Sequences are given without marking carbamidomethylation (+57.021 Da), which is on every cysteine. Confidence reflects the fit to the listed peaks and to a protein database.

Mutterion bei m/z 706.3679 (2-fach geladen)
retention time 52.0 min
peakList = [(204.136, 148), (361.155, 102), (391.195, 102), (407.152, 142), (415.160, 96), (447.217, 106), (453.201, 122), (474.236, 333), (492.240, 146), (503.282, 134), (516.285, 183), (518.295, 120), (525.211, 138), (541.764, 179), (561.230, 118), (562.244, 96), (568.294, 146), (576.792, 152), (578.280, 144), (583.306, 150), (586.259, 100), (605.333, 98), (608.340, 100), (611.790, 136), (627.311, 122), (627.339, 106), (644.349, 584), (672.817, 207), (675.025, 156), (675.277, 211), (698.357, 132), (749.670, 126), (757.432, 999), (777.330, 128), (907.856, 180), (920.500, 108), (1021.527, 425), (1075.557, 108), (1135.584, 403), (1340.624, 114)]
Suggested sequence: IYNTYLQLNNR (0.99)
Modifications: none
Calculated monoisotopic mass: 1410.7256 Da
Mass error: -3.1 ppm
Intensity explained: 50%
Bond coverage: 6 of 10
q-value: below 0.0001
Observed mass: 1410.721 Da
Order not shown by the fragments: I1-Y2, L8-R11
Peak assignments: b3 = 391.195, b4-H2O = 474.236, b4 = 492.240, y4 = 516.285, int(YLQL) = 518.295, y9^2 = 568.294, y5-NH3 = 627.311, y5 = 644.349, y6 = 757.432, y7 = 920.500, y8 = 1021.527, y9 = 1135.584

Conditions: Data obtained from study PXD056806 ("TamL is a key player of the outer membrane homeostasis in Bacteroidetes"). Material from Flavobacterium johnsoniae was analysed. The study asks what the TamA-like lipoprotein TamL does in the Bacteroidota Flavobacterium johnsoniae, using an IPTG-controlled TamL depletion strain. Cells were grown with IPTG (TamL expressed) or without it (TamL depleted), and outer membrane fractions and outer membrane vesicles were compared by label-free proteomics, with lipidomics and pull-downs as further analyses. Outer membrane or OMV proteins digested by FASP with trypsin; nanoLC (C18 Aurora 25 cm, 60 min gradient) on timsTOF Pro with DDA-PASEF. Sample conditions: medium: CYE medium. Peptides were produced with trypsin as the protease. Note that the instrument was timsTOF Pro.